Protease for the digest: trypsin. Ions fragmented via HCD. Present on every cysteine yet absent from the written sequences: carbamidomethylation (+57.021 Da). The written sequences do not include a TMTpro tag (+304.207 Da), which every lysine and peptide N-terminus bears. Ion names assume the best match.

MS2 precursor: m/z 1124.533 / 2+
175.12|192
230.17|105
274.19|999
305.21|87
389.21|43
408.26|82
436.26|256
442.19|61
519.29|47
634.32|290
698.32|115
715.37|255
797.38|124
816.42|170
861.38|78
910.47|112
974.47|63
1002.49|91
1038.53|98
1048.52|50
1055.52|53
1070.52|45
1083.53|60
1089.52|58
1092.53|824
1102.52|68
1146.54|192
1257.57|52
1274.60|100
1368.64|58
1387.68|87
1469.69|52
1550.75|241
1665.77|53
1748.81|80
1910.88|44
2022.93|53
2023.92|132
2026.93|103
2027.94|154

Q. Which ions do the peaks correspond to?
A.
y1 +R 175.12
y2 +V 274.19
y3 +D 389.21
y6 +PQT 715.37
y7 +T 816.42
y9 +GE 1002.49
y10 +S 1089.52
y11 +G 1146.54
y12 +Q 1274.60
y13 +L 1387.68
y14 +Y 1550.75
y15 +D 1665.77
b1 +M 436.26
b3 +M[Oxidation]D 698.32
b4 +Y 861.38
b5 +L 974.47
b6 +Q 1102.52
y12-17 1257.57
y16-64 1748.81
b2-64 519.29
b3-64 634.32
b4-64 797.38
b5-64 910.47
b6-64 1038.53
b10-64 1368.64
b11-64 1469.69
b15-64 1910.88
a1 408.26
precursor-64^2 1092.53
int. PQTD 442.19
cleaved tag 305.21

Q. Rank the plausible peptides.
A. MM[Oxidation]DYLQGSGETPQTDVR, good

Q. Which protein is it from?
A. Neutral alpha-glucosidase AB (GANAB, Q14697, Homo sapiens), residues 338 to 354.

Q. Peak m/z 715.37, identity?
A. mz=715.37; ion=y6; description=the last 6 residues (PQTDVR), charge 1+

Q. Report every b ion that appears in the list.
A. b1, b3, b4, b5 and b6.

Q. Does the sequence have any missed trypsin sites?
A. Zero.